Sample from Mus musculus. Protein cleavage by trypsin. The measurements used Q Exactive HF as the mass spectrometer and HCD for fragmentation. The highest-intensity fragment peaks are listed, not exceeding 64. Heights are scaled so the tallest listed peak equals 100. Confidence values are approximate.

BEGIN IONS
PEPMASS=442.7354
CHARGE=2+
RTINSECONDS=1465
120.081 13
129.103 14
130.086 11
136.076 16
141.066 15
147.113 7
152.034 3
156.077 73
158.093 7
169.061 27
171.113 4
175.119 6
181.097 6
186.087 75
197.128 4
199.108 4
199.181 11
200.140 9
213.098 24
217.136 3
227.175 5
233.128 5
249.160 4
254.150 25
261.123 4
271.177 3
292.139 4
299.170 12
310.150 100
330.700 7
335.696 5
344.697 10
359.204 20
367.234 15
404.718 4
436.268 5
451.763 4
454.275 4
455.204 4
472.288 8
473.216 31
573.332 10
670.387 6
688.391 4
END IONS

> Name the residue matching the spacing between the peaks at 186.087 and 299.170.
Spacing 113.083 -> leucine or isoleucine (L/I), residue mass 113.084.

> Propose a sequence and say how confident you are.
ANIIYPGH
Confidence in the match: 0.99

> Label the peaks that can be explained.
136.076 is imm. Y, 156.077 is y1, 158.093 is a2, 169.061 is b2-17, 186.087 is b2, 199.181 is internal II-28, 213.098 is y2, 227.175 is internal II, 233.128 is internal YP-28, 261.123 is internal YP, 271.177 is a3, 292.139 is y3-18, 299.170 is b3, 310.150 is y3, 455.204 is y4-18, 473.216 is y4

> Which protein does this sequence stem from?
Endoribonuclease LACTB2 (Lactb2, Q99KR3), residues 192 to 199.

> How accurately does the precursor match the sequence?
The mass error is +1.2 ppm, as the calculated m/z is 442.7349.

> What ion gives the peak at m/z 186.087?
m/z 186.087, ion b2, the first 2 residues (AN), charge 1+.